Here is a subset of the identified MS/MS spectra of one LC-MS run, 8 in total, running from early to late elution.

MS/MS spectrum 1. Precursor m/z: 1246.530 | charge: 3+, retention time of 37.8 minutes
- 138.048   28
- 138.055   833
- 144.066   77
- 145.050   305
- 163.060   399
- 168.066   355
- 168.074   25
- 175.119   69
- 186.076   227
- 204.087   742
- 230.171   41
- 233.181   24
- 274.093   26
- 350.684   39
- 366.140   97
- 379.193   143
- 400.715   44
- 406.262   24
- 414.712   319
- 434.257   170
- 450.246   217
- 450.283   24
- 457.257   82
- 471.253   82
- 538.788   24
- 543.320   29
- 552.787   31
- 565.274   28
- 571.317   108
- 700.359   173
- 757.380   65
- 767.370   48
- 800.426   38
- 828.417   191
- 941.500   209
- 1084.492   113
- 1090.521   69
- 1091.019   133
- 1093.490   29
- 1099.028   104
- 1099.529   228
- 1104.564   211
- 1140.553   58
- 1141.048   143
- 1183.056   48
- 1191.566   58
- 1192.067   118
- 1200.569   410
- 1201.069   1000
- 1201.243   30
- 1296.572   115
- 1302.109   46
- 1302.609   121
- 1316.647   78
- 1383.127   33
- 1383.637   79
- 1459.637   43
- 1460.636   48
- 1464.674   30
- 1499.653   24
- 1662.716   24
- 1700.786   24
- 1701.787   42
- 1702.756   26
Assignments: 1201.069 Y1^2 M+1 | 138.055 oxonium HexNAc fragment | 204.087 oxonium HexNAc | 1200.569 Y1^2 | 168.066 oxonium HexNAc-2H2O | 414.712 b5^2 | 1099.529 Y0^2 M+1 | 186.076 oxonium HexNAc-H2O | 450.246 y3 | 1104.564 b7 | 941.500 b6 | 828.417 b5 | 700.359 b3 | 434.257 b1 | 379.193 b4^2 | 1302.609 Y2^2 M+1 | 571.317 b2 | 1099.028 Y0^2 | 366.140 oxonium HexHexNAc | 471.253 b6^2 | 1383.637 Y3^2 M+1 | 1316.647 b9 | 144.066 oxonium HexNAc fragment | 175.119 y1 | 757.380 b4 | 767.370 y6 | 1302.109 Y2^2 | 350.684 b3^2 | 800.426 a5 | 1383.127 Y3^2 | 552.787 b7^2 | 543.320 a2 | 1093.490 y9 | 565.274 y4 | 406.262 a1
Best match: (+304.21)-EHEGAIYPDN(+1540.53)TTDFQR
P(correct): 90%

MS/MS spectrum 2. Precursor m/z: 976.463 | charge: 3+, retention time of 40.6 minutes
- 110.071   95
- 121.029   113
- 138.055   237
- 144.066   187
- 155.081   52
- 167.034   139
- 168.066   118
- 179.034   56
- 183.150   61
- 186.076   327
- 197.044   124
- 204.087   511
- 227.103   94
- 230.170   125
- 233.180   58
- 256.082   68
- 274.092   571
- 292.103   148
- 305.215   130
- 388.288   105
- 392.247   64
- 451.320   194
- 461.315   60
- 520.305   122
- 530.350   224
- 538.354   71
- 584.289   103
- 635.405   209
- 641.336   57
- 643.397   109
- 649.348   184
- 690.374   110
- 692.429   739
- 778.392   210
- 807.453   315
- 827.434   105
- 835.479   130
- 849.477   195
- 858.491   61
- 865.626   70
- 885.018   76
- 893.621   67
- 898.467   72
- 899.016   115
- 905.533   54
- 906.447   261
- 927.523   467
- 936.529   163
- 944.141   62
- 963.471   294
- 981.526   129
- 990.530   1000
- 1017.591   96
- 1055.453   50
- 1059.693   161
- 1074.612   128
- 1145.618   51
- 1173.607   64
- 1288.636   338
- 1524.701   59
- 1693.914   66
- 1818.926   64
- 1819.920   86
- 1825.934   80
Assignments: 990.530 Y0^2 | 692.429 y4 | 274.092 oxonium NeuAc-H2O | 204.087 oxonium HexNAc | 1288.636 b10 | 186.076 oxonium HexNAc-H2O | 807.453 y5 | 963.471 b7 | 906.447 b6 | 138.055 oxonium HexNAc fragment | 778.392 b5 | 635.405 y3 | 451.320 y1 | 144.066 oxonium HexNAc fragment | 649.348 b4 | 292.103 oxonium NeuAc | 305.215 whole tag | 1074.612 y8 | 520.305 b3 | 168.066 oxonium HexNAc-2H2O | 1017.591 y7 | 538.354 y2 | 1173.607 b9 | 392.247 b1 | 155.081 internal-GP | 1145.618 a9
Best match: (+304.21)-SGAEEQGPIDGPSK(+304.21) plus O-linked sugar of composition HexNAc1Hex1NeuAc2 (+947.323 Da), site not determined
P(correct): 90%

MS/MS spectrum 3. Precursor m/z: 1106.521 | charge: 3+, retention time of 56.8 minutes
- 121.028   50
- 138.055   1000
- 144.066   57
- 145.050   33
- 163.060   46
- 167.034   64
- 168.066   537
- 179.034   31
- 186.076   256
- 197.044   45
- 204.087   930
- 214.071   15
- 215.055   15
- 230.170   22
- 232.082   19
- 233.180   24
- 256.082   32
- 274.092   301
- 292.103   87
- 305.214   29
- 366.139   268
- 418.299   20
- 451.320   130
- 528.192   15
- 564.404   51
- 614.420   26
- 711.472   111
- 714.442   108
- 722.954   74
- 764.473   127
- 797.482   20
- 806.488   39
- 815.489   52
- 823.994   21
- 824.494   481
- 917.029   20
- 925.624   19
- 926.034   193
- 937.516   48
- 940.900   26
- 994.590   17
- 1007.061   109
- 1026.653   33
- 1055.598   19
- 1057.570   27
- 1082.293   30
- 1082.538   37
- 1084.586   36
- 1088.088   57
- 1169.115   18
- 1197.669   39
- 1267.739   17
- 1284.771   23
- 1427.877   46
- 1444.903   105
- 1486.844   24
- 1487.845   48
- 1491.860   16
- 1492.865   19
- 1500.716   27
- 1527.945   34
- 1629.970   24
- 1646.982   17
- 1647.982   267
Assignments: 138.055 oxonium HexNAc fragment | 204.087 oxonium HexNAc | 168.066 oxonium HexNAc-2H2O | 824.494 Y1^2 | 274.092 oxonium NeuAc-H2O | 366.139 oxonium HexHexNAc | 1647.982 Y1 | 186.076 oxonium HexNAc-H2O | 926.034 Y2^2 | 451.320 y1 | 711.472 y3 | 1007.061 Y3^2 | 1444.903 Y0 | 292.103 oxonium NeuAc | 722.954 Y0^2 | 144.066 oxonium HexNAc fragment | 1088.088 Y4^2 | 564.404 y2 | 1026.653 y6 | 305.214 whole tag | 1169.115 Y5^2 | 994.590 b6 | 528.192 oxonium Hex2HexNAc
Best match: (+304.21)-N(+1872.65)TTIFLK(+304.21)
P(correct): 90%

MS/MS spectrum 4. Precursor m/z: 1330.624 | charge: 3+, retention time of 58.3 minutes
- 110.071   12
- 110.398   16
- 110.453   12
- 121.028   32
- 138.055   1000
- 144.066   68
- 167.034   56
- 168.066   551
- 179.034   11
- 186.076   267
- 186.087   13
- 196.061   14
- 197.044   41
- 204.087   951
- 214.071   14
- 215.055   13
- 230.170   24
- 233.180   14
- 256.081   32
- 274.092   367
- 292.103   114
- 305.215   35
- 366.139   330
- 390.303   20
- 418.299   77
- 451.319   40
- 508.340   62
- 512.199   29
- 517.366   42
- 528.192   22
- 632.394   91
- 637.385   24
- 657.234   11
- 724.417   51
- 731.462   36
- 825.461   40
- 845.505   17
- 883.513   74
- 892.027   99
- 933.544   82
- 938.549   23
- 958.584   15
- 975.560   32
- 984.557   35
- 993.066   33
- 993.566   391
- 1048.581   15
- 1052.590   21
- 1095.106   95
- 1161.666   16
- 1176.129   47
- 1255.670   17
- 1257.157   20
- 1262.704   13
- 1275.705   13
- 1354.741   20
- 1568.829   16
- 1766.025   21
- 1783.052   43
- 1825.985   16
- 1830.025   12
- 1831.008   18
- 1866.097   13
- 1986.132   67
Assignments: 138.055 oxonium HexNAc fragment | 204.087 oxonium HexNAc | 168.066 oxonium HexNAc-2H2O | 993.566 Y1^2 | 274.092 oxonium NeuAc-H2O | 366.139 oxonium HexHexNAc | 186.076 oxonium HexNAc-H2O | 292.103 oxonium NeuAc | 892.027 Y0^2 | 1095.106 Y2^2 | 632.394 b3 | 418.299 b1 | 144.066 oxonium HexNAc fragment | 1986.132 Y1 | 508.340 y2 | 724.417 y4 | 1176.129 Y3^2 | 1783.052 Y0 | 517.366 b2 | 825.461 y5 | 451.319 y1 | 731.462 b4 | 305.215 whole tag | 512.199 oxonium HexHexNAcFuc | 637.385 y3 | 938.549 y6 | 528.192 oxonium Hex2HexNAc | 1052.590 y7 | 390.303 a1 | 1257.157 Y4^2 | 845.505 b5 | 958.584 b6 | 1275.705 b9 | 657.234 oxonium HexHexNAcNeuAc
Best match: (+304.21)-IVDVNLTSEGK(+304.21) carrying about 2206 Da of N-glycan of unsettled composition, taking the precursor as the M+1 isotope peak
P(correct): 90%

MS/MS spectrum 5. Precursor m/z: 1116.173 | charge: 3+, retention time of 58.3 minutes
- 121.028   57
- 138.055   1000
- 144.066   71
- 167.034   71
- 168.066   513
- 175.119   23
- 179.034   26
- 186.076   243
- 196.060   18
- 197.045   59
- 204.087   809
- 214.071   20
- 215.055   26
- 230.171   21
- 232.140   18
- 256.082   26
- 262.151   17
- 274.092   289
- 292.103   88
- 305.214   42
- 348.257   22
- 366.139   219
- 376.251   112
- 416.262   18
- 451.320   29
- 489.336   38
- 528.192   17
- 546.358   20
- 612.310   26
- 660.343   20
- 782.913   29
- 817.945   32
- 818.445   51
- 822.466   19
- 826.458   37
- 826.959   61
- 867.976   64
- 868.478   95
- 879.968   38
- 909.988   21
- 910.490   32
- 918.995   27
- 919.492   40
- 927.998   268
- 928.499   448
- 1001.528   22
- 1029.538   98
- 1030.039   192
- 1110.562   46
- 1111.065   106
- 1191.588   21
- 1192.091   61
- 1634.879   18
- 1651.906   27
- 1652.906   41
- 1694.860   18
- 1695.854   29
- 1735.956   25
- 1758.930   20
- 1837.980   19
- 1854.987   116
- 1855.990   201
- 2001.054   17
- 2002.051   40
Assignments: 138.055 oxonium HexNAc fragment | 204.087 oxonium HexNAc | 168.066 oxonium HexNAc-2H2O | 928.499 Y1^2 M+1 | 274.092 oxonium NeuAc-H2O | 927.998 Y1^2 | 186.076 oxonium HexNAc-H2O | 366.139 oxonium HexHexNAc | 1855.990 Y1 M+1 | 1030.039 Y2^2 M+1 | 1854.987 Y1 | 376.251 b1 | 1111.065 Y3^2 M+1 | 1029.538 Y2^2 | 292.103 oxonium NeuAc | 144.066 oxonium HexNAc fragment | 826.959 Y0^2 M+1 | 1110.562 Y3^2 | 305.214 whole tag | 1652.906 Y0 M+1 | 919.492 b6-NH3 | 2002.051 Y1+Fuc M+1 | 489.336 b2 | 826.458 Y0^2 | 1651.906 Y0 | 175.119 y1 | 348.257 a1 | 1191.588 Y4^2 | 546.358 b3 | 822.466 b5 | 416.262 y4 | 232.140 y2 | 2001.054 Y1+Fuc | 528.192 oxonium Hex2HexNAc
Best match: (+304.21)-ALGFEN(+1694.60)ATQALGR
P(correct): 90%

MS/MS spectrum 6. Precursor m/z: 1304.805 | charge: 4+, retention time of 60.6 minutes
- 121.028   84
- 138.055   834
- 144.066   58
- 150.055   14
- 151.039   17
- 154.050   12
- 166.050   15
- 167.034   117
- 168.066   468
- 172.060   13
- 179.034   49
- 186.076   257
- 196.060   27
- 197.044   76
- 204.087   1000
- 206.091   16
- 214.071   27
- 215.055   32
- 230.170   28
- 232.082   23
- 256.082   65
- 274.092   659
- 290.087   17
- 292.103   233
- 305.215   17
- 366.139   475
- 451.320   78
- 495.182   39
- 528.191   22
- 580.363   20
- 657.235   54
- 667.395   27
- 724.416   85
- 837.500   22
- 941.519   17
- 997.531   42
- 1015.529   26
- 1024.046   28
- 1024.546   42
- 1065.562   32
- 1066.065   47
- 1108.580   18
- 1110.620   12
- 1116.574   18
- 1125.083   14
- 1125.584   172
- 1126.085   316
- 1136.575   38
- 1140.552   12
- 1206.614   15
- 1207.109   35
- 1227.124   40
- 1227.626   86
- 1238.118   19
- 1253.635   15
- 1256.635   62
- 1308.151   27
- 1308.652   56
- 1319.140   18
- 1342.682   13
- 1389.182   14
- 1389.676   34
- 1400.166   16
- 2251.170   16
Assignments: 204.087 oxonium HexNAc | 138.055 oxonium HexNAc fragment | 274.092 oxonium NeuAc-H2O | 366.139 oxonium HexHexNAc | 168.066 oxonium HexNAc-2H2O | 1126.085 Y1^2 M+1 | 186.076 oxonium HexNAc-H2O | 292.103 oxonium NeuAc | 1125.584 Y1^2 | 1227.626 Y2^2 M+1 | 724.416 y4 | 451.320 y1 | 144.066 oxonium HexNAc fragment | 1308.652 Y3^2 M+1 | 657.235 oxonium HexHexNAcNeuAc | 997.531 y6 | 1024.546 Y0^2 M+1 | 1227.124 Y2^2 | 1389.676 Y4^2 M+1 | 1024.046 Y0^2 | 667.395 y3 | 1308.151 Y3^2 | 837.500 y5 | 528.191 oxonium Hex2HexNAc | 580.363 y2 | 305.215 whole tag | 1389.182 Y4^2 | 1110.620 y7
Best match: (+304.21)-NSSLC(+57.02)ALC(+57.02)IGSEK(+304.21) plus an N-glycan near 3169 Da; its composition is open
P(correct): 90%

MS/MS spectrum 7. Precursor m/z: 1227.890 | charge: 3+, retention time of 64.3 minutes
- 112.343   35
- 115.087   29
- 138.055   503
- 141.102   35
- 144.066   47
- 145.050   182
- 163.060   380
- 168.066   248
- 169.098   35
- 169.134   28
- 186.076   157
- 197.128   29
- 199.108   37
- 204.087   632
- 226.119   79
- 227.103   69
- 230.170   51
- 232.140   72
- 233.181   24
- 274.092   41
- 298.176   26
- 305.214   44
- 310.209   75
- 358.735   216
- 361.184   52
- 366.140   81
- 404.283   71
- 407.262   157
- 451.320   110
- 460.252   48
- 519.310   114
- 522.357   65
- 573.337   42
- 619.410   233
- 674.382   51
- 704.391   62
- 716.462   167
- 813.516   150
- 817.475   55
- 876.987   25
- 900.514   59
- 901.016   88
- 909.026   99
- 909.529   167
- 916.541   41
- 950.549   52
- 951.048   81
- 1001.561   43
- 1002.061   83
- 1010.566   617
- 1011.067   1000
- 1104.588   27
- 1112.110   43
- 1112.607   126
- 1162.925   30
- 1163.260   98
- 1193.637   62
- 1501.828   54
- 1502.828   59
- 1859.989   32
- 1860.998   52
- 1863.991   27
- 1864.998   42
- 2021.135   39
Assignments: 1011.067 Y1^2 M+1 | 204.087 oxonium HexNAc | 1010.566 Y1^2 | 138.055 oxonium HexNAc fragment | 168.066 oxonium HexNAc-2H2O | 909.529 Y0^2 M+1 | 186.076 oxonium HexNAc-H2O | 519.310 b2 | 909.026 Y0^2 | 366.140 oxonium HexHexNAc | 232.140 y2 | 404.283 b1 | 704.391 b4 | 817.475 b5 | 361.184 y3 | 674.382 y6 | 460.252 y4 | 144.066 oxonium HexNAc fragment | 305.214 whole tag | 1112.110 Y2^2 | 573.337 y5 | 916.541 b6
Best match: (+304.21)-VDGQLVN(+1864.63)LTLVEGR
P(correct): 90%

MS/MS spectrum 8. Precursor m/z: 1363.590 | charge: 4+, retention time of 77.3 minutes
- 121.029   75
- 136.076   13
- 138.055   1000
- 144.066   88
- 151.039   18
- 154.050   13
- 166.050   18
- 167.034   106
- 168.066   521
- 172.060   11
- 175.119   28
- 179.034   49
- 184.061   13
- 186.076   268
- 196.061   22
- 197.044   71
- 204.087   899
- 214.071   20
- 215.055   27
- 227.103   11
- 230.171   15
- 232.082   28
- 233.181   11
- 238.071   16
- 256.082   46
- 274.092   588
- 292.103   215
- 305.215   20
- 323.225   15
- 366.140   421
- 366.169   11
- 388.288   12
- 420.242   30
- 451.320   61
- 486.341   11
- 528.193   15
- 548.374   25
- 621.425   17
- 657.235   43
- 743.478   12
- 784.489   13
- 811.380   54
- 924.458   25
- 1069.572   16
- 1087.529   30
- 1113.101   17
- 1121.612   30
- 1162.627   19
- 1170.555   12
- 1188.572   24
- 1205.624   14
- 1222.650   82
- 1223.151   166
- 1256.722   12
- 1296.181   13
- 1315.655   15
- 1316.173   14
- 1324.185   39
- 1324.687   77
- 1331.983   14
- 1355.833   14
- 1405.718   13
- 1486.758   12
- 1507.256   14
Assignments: 138.055 oxonium HexNAc fragment | 204.087 oxonium HexNAc | 274.092 oxonium NeuAc-H2O | 168.066 oxonium HexNAc-2H2O | 366.140 oxonium HexHexNAc | 186.076 oxonium HexNAc-H2O | 292.103 oxonium NeuAc | 1223.151 Y1^2 M+1 | 144.066 oxonium HexNAc fragment | 1222.650 Y1^2 | 1324.687 Y2^2 M+1 | 811.380 b4 | 657.235 oxonium HexHexNAcNeuAc | 1324.185 Y2^2 | 1087.529 b6 | 420.242 b1 | 175.119 y1 | 924.458 b5 | 1188.572 b7 | 305.215 whole tag | 528.193 oxonium Hex2HexNAc | 136.076 Imm-Y | 1170.555 b7-H2O | 743.478 y7 | 486.341 y4
Best match: (+304.21)-DFEDLYTPVNGSIVIVR with an N-glycan of about 3210 Da, composition not settled
P(correct): 90%

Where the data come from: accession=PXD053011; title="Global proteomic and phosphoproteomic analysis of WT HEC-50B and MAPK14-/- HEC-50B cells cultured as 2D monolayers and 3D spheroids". Sample from Homo sapiens. Sample conditions: strain: HEC-50B; material: cells; time: 12 days culture; extract: phosphopeptides (Fe-NTA enrichment); mixed conditions: wild type and MAPK14 knockout, 2D monolayer and 3D spheroid; fraction: 4. Enzymatic digestion was performed using trypsin. The measurements used Orbitrap Exploris 480 as the mass spectrometer and HCD for fragmentation.